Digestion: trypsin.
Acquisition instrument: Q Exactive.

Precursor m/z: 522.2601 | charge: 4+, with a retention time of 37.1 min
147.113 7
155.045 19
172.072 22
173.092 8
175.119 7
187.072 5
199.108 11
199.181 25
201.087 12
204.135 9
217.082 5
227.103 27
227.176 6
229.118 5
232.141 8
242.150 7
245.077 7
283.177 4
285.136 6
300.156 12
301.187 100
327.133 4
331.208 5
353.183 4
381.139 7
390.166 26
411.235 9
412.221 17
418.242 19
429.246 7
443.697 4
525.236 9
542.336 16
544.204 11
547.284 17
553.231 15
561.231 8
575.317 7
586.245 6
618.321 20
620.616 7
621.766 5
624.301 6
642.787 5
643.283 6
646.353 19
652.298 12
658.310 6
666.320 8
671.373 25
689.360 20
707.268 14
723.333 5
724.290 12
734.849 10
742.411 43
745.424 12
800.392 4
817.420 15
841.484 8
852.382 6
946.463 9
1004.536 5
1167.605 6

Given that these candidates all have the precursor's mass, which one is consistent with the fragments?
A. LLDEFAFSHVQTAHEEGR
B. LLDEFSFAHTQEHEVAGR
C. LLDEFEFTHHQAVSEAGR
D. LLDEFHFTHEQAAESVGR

Selected: D, LLDEFHFTHEQAAESVGR. Looking at matched b and y ions, we get 8 for A, 7 for B, 9 for C and 14 for D.

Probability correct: 0.99
What each peak is:
175.12  y1
199.18  a2
227.18  b2
232.14  y2
331.21  y3
418.24  y4
547.28  y5
618.32  b5
620.62  y16^3+
658.31  y17^3+
666.32  y12^2+
689.36  y7
734.85  b12^2+
800.39  y8-17
817.42  y8
946.46  y9
Looks chimeric with: GNPEYYVAEIQPGK, 3+, precursor 522.26. Ions: y1 147.11, b2 172.07, y2 204.14, y3 301.19, y4 429.25, b5 561.23, y6 671.37, b6 724.29, y7 742.41, y8 841.48, y10 1167.61